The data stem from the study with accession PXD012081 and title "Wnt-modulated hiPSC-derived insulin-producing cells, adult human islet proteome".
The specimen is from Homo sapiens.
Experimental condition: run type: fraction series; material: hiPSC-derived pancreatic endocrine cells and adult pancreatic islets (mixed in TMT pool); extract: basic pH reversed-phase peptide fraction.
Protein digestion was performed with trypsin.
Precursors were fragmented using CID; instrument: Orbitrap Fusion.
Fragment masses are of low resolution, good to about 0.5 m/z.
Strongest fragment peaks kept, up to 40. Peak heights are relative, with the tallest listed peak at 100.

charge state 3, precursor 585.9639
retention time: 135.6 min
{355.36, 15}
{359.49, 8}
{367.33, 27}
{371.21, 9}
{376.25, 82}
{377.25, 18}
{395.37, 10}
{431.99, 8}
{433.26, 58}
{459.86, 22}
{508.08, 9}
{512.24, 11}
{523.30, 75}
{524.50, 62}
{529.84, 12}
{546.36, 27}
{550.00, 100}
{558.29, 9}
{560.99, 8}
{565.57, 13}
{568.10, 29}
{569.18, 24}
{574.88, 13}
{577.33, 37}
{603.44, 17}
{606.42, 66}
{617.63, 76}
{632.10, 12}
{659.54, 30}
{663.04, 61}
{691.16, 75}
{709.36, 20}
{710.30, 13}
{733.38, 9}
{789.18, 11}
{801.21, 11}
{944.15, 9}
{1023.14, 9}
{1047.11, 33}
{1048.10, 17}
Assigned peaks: [(376.25, "y1 +K(+229.16)"), (523.30, "y2 +F"), (709.36, "y3 +W"), (355.36, "y3^2"), (577.33, "y7^2"), (359.49, "b4^2"), (395.37, "b5^2 +A"), (459.86, "b6^2 +E"), (617.63, "b8^2 +EW"), (691.16, "b9^2 +F"), (377.25, "y1 isotope")]
Putative IDs:
#1 (+229.16)-NMQN(+0.98)AEEWFK(+229.16), probability 80%
#2 (+229.16)-N(+0.98)MQNAEEWFK(+229.16), probability 15%
The fragments leave the site open.
From protein: Neurofilament light polypeptide (NEFL, P07196); Organism: Homo sapiens; Measured neutral mass: 1754.870 Da